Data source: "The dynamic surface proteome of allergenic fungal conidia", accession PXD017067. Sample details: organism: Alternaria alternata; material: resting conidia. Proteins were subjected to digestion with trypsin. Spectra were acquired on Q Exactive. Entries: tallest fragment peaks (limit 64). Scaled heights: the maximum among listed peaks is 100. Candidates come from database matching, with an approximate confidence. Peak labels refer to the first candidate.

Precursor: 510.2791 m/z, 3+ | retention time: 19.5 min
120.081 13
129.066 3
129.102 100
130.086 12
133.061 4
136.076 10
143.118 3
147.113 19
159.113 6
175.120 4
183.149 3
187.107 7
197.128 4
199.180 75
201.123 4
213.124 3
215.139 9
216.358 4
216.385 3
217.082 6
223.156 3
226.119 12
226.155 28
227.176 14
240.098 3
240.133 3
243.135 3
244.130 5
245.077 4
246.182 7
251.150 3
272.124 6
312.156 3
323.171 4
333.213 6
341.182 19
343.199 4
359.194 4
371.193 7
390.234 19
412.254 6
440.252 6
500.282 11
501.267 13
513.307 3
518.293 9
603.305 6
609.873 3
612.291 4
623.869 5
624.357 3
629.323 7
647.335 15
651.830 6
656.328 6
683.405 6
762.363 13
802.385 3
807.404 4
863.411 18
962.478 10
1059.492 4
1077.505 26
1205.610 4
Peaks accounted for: {"129.102": "y1-H2O", "130.086": "y1-NH3", "147.113": "y1", "187.107": "y4-NH3^2", "199.180": "a2", "201.123": "internal VT", "217.082": "internal TD", "226.155": "internal PK", "227.176": "b2", "244.130": "internal KD", "245.077": "internal DE", "246.182": "y2", "333.213": "y3", "341.182": "internal PKD", "343.199": "internal KDV", "390.234": "y4", "440.252": "internal PKDV", "500.282": "y5-H2O", "501.267": "y5-NH3", "518.293": "y5", "603.305": "y11^2", "629.323": "y6-H2O", "647.335": "y6", "651.830": "y12^2", "656.328": "internal PKDVTD", "762.363": "y7", "863.411": "y8", "962.478": "y9", "1059.492": "y10-H2O", "1077.505": "y10", "1205.610": "y11"}
ID: ILPKDVTDEQGSVK (99%)
Mods: none; Theoretical neutral mass: 1527.8144 Da; Precursor error: +0.7 ppm; Share of listed intensity explained: 75%; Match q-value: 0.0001; Source protein: 40S ribosomal protein (AA0117_g4403, A0A4Q4NJR7)